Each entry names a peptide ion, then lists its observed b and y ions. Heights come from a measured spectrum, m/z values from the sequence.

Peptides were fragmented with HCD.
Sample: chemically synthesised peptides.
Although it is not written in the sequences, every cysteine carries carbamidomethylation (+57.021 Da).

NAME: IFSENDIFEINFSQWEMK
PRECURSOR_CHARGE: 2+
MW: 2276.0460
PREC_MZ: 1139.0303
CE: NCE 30
|MZ|Relative|ion|
|-----|-----|-----|
|1458.672|902|y11|
|1311.604|519|y10|
|1182.561|511|y9|
|1069.477|999|y8|
|955.434|384|y7|
|808.366|401|y6|
|721.334|135|y5|
|706.304|463|b6|
|593.275|372|y4|
|407.196|102|y3|
|278.153|109|y2|
|261.160|322|b2|
|147.113|75|y1|

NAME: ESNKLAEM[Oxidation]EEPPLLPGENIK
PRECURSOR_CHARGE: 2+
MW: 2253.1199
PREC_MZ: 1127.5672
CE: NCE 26
|MZ|Relative|ion|
|-----|-----|-----|
|1682.831|27|y15|
|1597.778|246|b14|
|1484.694|97|b13|
|1482.751|52|y13|
|1335.715|21|y12|
|1206.673|78|y11|
|1177.504|442|b10|
|1077.630|706|y10|
|1063.046|56|y19++|
|1054.514|67|b19++|
|1048.462|64|b9|
|1019.530|70|y18++|
|980.578|27|y9|
|962.508|24|y17++|
|919.419|24|b8|
|772.384|97|b7|
|770.441|201|y7|
|657.357|999|y6|
|643.341|81|b6|
|572.304|98|b5|
|560.304|15|y5|
|459.220|64|b4|
|374.240|76|y3|

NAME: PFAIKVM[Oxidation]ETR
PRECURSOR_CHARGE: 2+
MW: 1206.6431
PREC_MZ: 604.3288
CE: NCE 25
|MZ|Relative|ion|
|-----|-----|-----|
|1110.598|118|y9|
|963.529|682|y8|
|932.491|405|b8|
|892.492|469|y7|
|779.408|999|y6|
|656.413|111|b6|
|651.313|619|y5|
|557.345|224|b5|
|555.802|704|y9++|
|552.245|246|y4|
|482.268|810|y8++|
|446.750|121|y7++|
|429.250|413|b4|
|405.209|84|y3|
|316.166|906|b3|
|276.167|738|y2|
|245.128|461|b2|
|175.119|176|y1|

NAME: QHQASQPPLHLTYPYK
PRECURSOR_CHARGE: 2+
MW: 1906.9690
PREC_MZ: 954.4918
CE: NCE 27
|MZ|Relative|ion|
|-----|-----|-----|
|1642.859|112|y14|
|1514.800|155|y13|
|1501.755|70|b13|
|1443.763|168|y12|
|1356.731|60|y11|
|1338.691|28|b12|
|1228.672|999|y10|
|1131.620|77|y9|
|921.483|72|y7|
|890.462|135|y15++|
|881.439|57|b15++|
|821.933|53|y14++|
|784.424|80|y6|
|680.311|180|b6|
|671.340|115|y5|
|570.292|88|y4|
|552.253|89|b5|
|465.220|54|b4|
|407.229|355|y3|
|394.183|108|b3|
|266.125|195|b2|

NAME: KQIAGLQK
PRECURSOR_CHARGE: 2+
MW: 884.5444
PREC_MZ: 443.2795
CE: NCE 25
|MZ|Relative|ion|
|-----|-----|-----|
|757.457|951|y7|
|739.446|356|b7|
|629.398|999|y6|
|611.388|136|b6|
|516.314|447|y5|
|370.245|69|b3|
|275.171|92|y2|
|257.161|96|b2|
|147.113|620|y1|

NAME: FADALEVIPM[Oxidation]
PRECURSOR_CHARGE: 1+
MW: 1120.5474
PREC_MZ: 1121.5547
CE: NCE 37
|MZ|Relative|ion|
|-----|-----|-----|
|746.372|27|b7|
|647.304|212|b6|
|518.261|254|b5|
|405.177|428|b4|
|376.190|105|y3|
|334.140|853|b3|
|263.106|999|y2|
|219.113|179|b2|
|166.053|202|y1|

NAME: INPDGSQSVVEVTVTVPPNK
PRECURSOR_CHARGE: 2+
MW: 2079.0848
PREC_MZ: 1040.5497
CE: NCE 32
|MZ|Relative|ion|
|-----|-----|-----|
|1852.965|25|y18|
|1368.773|62|y13|
|1225.606|18|b12|
|1182.673|129|y11|
|1083.604|71|y10|
|954.562|45|y9|
|926.986|123|y18++|
|855.493|48|y8|
|754.446|22|y7|
|655.377|36|y6|
|554.330|39|y5|
|455.261|999|y4|
|358.208|94|y3|
|261.156|26|y2|
|228.134|52|b2|

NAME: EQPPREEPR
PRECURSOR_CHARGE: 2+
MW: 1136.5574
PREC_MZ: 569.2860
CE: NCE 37
|MZ|Relative|ion|
|-----|-----|-----|
|963.453|43|b8|
|880.464|165|y7|
|866.400|412|b7|
|783.411|45|y6|
|737.358|132|b6|
|530.257|83|y4|
|504.765|477|y8++|
|440.735|567|y7++|
|401.214|116|y3|
|392.209|52|y6++|
|272.172|999|y2|
|258.108|176|b2|
|175.119|295|y1|